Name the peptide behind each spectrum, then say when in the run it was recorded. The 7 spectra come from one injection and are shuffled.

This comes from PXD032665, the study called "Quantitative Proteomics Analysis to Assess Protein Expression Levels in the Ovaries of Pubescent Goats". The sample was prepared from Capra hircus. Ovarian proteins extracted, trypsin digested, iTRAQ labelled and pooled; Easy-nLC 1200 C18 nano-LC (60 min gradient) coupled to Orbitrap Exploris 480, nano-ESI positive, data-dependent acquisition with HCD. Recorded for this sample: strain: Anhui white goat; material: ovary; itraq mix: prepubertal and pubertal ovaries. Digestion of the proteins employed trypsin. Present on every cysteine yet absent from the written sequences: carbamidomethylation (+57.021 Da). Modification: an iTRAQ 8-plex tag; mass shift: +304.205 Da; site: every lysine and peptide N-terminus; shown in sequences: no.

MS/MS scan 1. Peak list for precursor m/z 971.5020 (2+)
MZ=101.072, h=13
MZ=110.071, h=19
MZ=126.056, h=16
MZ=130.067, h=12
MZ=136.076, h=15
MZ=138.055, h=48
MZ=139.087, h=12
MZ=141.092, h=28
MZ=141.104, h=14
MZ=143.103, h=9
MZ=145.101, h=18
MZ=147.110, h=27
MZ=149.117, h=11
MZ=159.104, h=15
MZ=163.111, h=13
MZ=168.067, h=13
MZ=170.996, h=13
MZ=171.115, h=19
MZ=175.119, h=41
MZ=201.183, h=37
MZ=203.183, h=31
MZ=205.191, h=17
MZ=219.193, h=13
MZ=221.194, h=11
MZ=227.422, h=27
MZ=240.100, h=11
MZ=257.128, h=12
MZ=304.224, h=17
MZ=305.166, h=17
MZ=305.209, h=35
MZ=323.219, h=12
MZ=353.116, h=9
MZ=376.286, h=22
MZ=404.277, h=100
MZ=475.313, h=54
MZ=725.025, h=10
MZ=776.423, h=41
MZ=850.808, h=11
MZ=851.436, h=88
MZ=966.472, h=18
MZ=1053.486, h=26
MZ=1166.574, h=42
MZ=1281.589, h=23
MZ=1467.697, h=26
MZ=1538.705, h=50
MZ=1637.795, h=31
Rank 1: VAWDISDSSVQQFR
Confidence in the match: almost certain
What each peak is: 101.07 is imm(Q), 175.12 is y_1, 305.17 is y_2-17, 305.21 is tag ion, 376.29 is a_1, 404.28 is b_1, 475.31 is b_2, 776.42 is b_4, 851.44 is y_7, 966.47 is y_8, 1053.49 is y_9, 1166.57 is y_10, 1281.59 is y_11, 1467.70 is y_12, 1538.71 is y_13
Elution time: 48.0 minutes

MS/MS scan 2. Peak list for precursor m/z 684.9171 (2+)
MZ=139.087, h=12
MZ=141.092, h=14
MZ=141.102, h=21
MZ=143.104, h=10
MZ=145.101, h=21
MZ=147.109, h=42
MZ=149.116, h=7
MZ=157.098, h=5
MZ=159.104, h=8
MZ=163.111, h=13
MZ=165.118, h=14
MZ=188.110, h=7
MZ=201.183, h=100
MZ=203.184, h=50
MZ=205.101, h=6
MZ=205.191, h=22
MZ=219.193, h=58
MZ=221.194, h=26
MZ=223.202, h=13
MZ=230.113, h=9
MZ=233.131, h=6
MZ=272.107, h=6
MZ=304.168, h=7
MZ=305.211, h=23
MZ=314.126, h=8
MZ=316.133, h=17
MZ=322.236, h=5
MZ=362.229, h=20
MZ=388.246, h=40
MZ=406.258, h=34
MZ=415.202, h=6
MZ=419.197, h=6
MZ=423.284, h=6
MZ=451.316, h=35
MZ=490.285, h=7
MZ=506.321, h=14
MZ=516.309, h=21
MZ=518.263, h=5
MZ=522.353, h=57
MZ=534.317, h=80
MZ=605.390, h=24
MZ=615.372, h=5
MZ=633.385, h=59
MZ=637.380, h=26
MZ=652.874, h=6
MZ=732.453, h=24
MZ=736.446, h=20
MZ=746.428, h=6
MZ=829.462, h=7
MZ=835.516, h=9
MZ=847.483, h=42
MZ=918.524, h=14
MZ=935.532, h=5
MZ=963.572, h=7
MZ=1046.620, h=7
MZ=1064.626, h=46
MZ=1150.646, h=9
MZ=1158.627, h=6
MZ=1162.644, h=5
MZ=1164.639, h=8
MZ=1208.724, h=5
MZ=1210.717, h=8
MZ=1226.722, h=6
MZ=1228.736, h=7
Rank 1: TQVVDAK
Confidence in the match: almost certain
What each peak is: 305.21 is tag ion, 406.26 is b_1, 451.32 is y_1, 506.32 is a_2, 516.31 is b_2-18, 522.35 is y_2, 534.32 is b_2, 605.39 is a_3, 615.37 is b_3-18, 633.39 is b_3, 637.38 is y_3, 732.45 is b_4, 736.45 is y_4, 829.46 is b_5-18, 835.52 is y_5, 847.48 is b_5, 918.52 is b_6, 963.57 is y_6
Elution time: 27.5 minutes

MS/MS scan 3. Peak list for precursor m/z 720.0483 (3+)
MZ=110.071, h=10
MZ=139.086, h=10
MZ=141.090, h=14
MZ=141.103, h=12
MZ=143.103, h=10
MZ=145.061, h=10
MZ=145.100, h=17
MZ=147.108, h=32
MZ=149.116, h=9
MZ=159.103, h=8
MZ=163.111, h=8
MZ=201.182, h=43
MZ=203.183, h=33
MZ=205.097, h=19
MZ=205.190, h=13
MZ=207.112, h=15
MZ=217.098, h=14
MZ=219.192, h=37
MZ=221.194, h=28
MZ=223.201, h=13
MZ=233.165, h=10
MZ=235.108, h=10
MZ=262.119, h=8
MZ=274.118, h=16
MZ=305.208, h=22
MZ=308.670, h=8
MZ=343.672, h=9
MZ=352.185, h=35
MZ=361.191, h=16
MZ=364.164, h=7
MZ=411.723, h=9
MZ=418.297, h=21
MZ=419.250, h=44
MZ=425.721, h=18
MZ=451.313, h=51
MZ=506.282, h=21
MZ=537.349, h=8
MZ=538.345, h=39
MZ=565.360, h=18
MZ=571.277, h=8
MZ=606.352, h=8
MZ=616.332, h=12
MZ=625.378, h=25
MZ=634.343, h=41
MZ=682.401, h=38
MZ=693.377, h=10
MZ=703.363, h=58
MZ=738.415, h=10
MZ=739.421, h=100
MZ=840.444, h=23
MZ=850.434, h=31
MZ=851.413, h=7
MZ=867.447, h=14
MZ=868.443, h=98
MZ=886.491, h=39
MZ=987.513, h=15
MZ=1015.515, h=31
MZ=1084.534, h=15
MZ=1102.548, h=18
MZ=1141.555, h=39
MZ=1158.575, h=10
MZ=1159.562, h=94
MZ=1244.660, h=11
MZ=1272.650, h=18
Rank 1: NSQSFFSGLFGGSSK
Confidence in the match: almost certain
What each peak is: 145.06 is int. SG, 205.10 is int. FG, 207.11 is int. SF-28, 217.10 is int. SF-18, 235.11 is int. SF, 262.12 is int. FGG, 419.25 is b_1, 451.31 is y_1, 506.28 is b_2, 538.35 is y_2, 606.35 is a_3, 616.33 is b_3-18, 625.38 is y_3, 634.34 is b_3, 682.40 is y_4, 703.36 is b_4-18, 739.42 is y_5, 840.44 is a_5, 850.43 is b_5-18, 851.41 is b_5-17, 868.44 is b_5, 886.49 is y_6, 987.51 is a_6, 1015.52 is b_6, 1084.53 is b_7-18, 1102.55 is b_7, 1141.56 is b_8-18, 1159.56 is b_8, 1272.65 is b_9
Elution time: 53.2 minutes

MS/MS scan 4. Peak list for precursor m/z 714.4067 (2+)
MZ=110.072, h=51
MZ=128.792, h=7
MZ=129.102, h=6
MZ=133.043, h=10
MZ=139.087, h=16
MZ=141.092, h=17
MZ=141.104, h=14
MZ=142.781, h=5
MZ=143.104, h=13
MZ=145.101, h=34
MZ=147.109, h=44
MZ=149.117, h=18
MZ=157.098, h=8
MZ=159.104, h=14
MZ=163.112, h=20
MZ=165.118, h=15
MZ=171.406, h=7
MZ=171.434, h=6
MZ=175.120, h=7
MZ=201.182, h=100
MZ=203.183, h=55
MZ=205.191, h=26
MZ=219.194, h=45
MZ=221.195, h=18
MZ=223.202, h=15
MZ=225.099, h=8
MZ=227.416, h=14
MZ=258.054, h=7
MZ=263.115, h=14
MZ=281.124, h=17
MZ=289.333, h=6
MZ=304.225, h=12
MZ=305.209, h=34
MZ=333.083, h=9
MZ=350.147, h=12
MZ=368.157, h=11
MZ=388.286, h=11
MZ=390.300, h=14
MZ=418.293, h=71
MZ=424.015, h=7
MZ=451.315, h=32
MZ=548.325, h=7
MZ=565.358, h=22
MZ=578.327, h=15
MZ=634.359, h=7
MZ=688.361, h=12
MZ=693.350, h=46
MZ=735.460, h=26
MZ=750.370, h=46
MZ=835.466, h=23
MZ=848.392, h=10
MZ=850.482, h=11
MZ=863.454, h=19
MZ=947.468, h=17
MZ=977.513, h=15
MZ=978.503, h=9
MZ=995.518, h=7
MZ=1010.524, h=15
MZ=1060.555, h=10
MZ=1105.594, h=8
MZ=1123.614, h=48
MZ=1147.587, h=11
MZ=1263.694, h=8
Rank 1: LCDGINK
Confidence in the match: almost certain
What each peak is: 133.04 is imm(C(cam)), 305.21 is tag ion, 333.08 is int. CDG, 390.30 is a_1, 418.29 is b_1, 451.32 is y_1, 548.33 is y_2-17, 565.36 is y_2, 578.33 is b_2, 693.35 is b_3, 735.46 is y_4, 750.37 is b_4, 850.48 is y_5, 863.45 is b_5, 1010.52 is y_6
Elution time: 31.9 minutes

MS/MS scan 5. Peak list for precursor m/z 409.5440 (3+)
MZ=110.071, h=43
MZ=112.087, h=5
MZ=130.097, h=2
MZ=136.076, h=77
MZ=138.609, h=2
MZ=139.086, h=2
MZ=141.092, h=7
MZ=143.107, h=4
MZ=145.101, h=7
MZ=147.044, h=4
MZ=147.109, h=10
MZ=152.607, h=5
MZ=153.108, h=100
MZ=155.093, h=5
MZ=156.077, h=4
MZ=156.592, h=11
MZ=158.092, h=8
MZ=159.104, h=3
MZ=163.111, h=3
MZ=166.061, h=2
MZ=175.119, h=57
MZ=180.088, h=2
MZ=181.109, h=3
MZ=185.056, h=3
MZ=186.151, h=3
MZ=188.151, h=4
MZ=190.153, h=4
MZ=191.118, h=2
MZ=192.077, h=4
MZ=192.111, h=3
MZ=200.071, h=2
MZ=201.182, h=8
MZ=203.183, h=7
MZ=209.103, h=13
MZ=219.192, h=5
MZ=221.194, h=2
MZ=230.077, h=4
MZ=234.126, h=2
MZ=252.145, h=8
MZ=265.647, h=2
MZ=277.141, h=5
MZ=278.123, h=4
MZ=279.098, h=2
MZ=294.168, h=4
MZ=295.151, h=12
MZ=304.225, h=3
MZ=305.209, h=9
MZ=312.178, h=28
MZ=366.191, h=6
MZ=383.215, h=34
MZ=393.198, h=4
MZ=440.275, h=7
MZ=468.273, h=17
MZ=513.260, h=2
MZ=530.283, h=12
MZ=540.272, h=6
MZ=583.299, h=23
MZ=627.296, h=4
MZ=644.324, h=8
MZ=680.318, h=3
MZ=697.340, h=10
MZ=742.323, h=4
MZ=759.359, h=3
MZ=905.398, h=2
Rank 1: YDNFAHR
Confidence in the match: almost certain
What each peak is: 110.07 is imm(H), 112.09 is imm(R-17), 136.08 is imm(Y), 156.59 is y_2^2, 158.09 is y_1-17, 175.12 is y_1, 181.11 is int. AH-28, 192.11 is y_3^2, 209.10 is int. AH, 230.08 is int. DN, 265.65 is y_4^2, 294.17 is y_2-18, 295.15 is y_2-17, 312.18 is y_2, 366.19 is y_3-17, 383.22 is y_3, 440.28 is a_1, 468.27 is b_1, 513.26 is y_4-17, 530.28 is y_4, 583.30 is b_2, 627.30 is y_5-17, 644.32 is y_5, 680.32 is b_3-17, 697.34 is b_3, 742.32 is y_6-17, 759.36 is y_6
Elution time: 25.4 minutes

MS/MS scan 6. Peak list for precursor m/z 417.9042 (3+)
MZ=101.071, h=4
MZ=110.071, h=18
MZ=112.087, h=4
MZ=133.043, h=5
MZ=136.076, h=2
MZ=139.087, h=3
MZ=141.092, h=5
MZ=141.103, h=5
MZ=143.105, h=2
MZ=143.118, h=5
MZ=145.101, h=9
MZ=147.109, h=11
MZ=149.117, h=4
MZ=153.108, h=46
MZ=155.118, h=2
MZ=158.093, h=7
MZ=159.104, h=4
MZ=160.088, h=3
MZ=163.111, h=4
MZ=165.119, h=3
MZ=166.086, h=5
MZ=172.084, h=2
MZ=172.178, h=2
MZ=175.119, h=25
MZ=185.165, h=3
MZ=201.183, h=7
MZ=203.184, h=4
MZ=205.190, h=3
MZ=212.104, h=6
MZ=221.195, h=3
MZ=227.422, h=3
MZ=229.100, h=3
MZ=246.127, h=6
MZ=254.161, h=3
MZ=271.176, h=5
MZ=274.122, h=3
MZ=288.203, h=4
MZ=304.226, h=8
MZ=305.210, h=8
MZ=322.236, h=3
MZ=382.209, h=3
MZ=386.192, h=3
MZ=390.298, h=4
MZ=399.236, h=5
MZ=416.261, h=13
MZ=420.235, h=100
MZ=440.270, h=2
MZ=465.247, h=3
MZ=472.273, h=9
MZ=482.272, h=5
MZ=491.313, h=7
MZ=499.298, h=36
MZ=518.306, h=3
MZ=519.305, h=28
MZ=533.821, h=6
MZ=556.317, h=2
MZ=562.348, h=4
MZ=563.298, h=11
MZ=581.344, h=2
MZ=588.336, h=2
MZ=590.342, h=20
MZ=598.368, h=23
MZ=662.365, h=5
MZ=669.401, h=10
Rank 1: DVAVM(+15.99)QLR
Confidence in the match: almost certain
What each peak is: 101.07 is imm(Q), 112.09 is imm(R-17), 158.09 is y_1-17, 175.12 is y_1, 271.18 is y_2-17, 288.20 is y_2, 305.21 is tag ion, 399.24 is y_3-17, 416.26 is y_3, 420.24 is b_1, 491.31 is a_2, 499.30 is y_4-64, 519.31 is b_2, 562.35 is a_3, 563.30 is y_4, 590.34 is b_3, 598.37 is y_5-64, 662.37 is y_5, 669.40 is y_6-64
Elution time: 31.4 minutes

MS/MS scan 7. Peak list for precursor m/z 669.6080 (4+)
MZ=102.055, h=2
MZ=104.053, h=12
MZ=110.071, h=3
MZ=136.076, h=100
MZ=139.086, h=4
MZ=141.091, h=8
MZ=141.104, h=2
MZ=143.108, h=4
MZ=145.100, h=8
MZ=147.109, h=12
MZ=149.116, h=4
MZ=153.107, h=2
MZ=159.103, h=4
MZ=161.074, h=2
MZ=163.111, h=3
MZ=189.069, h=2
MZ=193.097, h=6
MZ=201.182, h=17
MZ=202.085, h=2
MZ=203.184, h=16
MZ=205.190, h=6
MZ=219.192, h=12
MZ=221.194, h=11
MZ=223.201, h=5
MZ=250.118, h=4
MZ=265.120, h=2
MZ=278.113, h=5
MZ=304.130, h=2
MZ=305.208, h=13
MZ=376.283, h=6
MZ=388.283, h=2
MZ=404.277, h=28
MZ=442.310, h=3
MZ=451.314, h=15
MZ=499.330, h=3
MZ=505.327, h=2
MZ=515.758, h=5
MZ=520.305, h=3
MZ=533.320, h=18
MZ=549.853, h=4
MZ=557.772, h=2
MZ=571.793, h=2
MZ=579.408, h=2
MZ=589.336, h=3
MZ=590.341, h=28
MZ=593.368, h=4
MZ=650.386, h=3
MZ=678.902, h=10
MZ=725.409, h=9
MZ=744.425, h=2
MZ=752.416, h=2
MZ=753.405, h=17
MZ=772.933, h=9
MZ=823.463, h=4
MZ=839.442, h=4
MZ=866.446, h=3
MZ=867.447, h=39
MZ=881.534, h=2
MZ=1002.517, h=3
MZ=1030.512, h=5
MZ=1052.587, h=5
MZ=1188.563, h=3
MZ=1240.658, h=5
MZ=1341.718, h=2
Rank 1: VEGYNYTGMGNSTNKK
Confidence in the match: almost certain
What each peak is: 102.06 is imm(E), 104.05 is imm(M), 136.08 is imm(Y), 161.07 is int. GM-28, 189.07 is int. GM, 250.12 is int. YN-28, 278.11 is int. YN, 305.21 is tag ion, 376.28 is a_1, 404.28 is b_1, 442.31 is y_2^2, 451.31 is y_1, 499.33 is y_3^2, 505.33 is a_2, 533.32 is b_2, 549.85 is y_4^2, 590.34 is b_3, 593.37 is y_5^2, 650.39 is y_6^2, 678.90 is y_7^2, 725.41 is a_4, 744.43 is y_8^2, 753.41 is b_4, 772.93 is y_9^2, 823.46 is y_10^2, 867.45 is b_5, 1002.52 is a_6, 1030.51 is b_6, 1188.56 is b_8
Elution time: 32.5 minutes